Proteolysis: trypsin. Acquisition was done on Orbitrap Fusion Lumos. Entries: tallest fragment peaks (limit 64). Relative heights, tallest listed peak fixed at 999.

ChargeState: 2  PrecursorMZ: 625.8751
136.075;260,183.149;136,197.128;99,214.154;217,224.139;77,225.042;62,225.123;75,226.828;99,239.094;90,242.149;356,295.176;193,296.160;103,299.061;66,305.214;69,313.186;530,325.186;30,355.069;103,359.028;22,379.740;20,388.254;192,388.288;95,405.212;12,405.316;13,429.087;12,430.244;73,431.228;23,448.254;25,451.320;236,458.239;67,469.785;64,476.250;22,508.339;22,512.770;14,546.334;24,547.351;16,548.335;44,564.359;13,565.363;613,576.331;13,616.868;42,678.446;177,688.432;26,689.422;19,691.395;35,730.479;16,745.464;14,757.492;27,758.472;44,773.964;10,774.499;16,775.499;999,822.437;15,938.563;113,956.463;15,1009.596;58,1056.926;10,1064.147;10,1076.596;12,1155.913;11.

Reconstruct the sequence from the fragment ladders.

The precursor at m/z 625.8751 with charge 2+ has a neutral mass of 1249.736 Da.

Stepping through the y ions from the C-terminus, beginning from water plus a proton (19.018):
y1 451.320: +432.302 = K(+304.21)
y2 565.363: +114.043 = N
y3 678.446: +113.083 = L/I
y4 775.499: +97.053 = P
y5 938.563: +163.064 = Y
y6 1009.596: +71.033 = A
Difference between MH+ and the last y ion: 241.15 = a gap (could be L/I + Q, in either order)

Start at 1.007 (a proton) and follow the b series from the N-terminus:
b2 242.149: +241.142 = a gap (could be L/I + Q, in either order)
b3 313.186: +71.037 = A
b4 476.250: +163.064 = Y

The steps fix [gap 241.142]AYPLNK[+304.2071], where a mass stands for residues that they leave open. Any L could be I.

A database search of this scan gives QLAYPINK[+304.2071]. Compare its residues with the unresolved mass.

241.142 = QL (calculated 241.143)
The peptide's calculated mass is 1249.736 Da.

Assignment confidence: firm, 99%
Peak annotations: imm. Y (136.075) | a2 (214.154) | b2-H2O (224.139) | b2-NH3 (225.123) | b2 (242.149) | b3-H2O (295.176) | b3-NH3 (296.160) | tag ion (305.214) | b3 (313.186) | int(PIN) (325.186) | y4-NH3(2+) (379.740) | y4(2+) (388.254) | a4 (448.254) | y1 (451.320) | b4-H2O (458.239) | y5(2+) (469.785) | b4 (476.250) | y2-H2O (547.351) | y2-NH3 (548.335) | y2 (565.363) | prec-H2O(2+) (616.868) | y3 (678.446) | y4-H2O (757.492) | y4-NH3 (758.472) | y4 (775.499) | y5 (938.563) | y6 (1009.596)